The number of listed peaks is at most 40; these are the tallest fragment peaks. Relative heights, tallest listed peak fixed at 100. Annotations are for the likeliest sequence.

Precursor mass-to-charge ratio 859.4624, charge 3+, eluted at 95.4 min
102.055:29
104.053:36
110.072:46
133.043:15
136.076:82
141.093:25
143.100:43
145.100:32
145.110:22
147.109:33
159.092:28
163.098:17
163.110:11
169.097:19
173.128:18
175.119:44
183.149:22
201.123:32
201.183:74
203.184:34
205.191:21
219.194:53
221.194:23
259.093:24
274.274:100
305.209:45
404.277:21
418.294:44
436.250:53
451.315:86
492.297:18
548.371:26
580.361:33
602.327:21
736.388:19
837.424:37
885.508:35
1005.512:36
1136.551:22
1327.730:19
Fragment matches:
immonium E 102.055
immonium M 104.053
y1 175.119
tag ion 305.209
y6 602.327
b5 837.424
y9 885.508
b7 1005.512
b8 1136.551
y13 1327.730
Candidates:
#1 [iTRAQ8plex]-TQTSDPAMLPTMIGLLAEAGVR (probable)
PTMs: an iTRAQ 8-plex tag on the N-terminus | Bond coverage: 7 of 21 | Protein match: D-3-phosphoglycerate dehydrogenase (PHGDH, O43175) | Residues: 470-491 | Organism: Homo sapiens | Neutral mass: 2575.365 Da | Residues the ladder does not order: T1-D5, P6-A7, P10-I13, G14-L16, A17-V21

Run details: Sample origin: Homo sapiens. Protease for the digest: trypsin. MS instrument: Q Exactive.